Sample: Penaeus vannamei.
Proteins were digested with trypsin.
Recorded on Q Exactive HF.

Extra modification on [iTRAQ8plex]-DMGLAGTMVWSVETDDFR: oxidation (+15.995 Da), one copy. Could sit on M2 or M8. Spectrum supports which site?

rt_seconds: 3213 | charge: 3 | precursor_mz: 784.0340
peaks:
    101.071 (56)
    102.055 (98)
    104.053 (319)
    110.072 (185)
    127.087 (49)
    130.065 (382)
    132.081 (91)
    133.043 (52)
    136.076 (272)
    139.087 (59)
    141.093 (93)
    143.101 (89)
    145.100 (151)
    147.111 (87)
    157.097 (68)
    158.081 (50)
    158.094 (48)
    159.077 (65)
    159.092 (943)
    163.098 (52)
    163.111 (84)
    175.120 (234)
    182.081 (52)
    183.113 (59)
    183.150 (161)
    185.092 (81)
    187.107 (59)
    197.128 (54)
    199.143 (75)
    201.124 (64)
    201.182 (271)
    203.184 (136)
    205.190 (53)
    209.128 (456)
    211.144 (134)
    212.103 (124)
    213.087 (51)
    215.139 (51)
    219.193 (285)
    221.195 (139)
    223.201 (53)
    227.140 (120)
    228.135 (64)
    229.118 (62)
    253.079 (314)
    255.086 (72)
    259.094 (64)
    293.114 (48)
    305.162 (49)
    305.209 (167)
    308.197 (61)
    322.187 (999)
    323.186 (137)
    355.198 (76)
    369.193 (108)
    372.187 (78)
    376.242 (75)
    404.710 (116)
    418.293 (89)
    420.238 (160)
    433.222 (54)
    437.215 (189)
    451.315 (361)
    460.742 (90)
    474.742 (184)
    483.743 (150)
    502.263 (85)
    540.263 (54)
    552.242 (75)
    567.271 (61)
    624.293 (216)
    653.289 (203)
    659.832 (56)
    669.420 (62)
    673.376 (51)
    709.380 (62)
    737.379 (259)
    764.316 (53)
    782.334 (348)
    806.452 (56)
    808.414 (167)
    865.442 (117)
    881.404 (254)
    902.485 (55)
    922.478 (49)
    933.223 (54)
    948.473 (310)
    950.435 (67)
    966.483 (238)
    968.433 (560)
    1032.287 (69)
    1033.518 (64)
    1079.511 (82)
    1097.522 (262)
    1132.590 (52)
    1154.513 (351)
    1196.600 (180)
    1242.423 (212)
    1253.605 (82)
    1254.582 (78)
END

ion(s): b3 at 624.293, b4 at 737.379 and b7 at 966.483 | fits: M2 | does not fit: M8. It is on M2, making the peptide [iTRAQ8plex]-DM[Oxidation]GLAGTMVWSVETDDFR.

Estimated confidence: confident
Identified fragments:
175.12	y1 +R
322.19	y2 +F
437.22	y3 +D
552.24	y4 +D
653.29	y5 +T
782.33	y6 +E
881.40	y7 +V
968.43	y8 +S
1154.51	y9 +W
420.24	b1 +[iTRAQ8plex]-D
567.27	b2 +M[Oxidation]
624.29	b3 +G
737.38	b4 +L
808.41	b5 +A
865.44	b6 +G
966.48	b7 +T
1097.52	b8 +M
1196.60	b9 +V
158.09	y1-17
305.16	y2-17
764.32	y6-18
950.44	y8-18
902.49	b7-64
948.47	b7-18
1079.51	b8-18
159.08	GT internal
187.11	SV internal
201.12	VE-28 internal
229.12	VE internal
102.06	Imm-E
104.05	Imm-M
159.09	Imm-W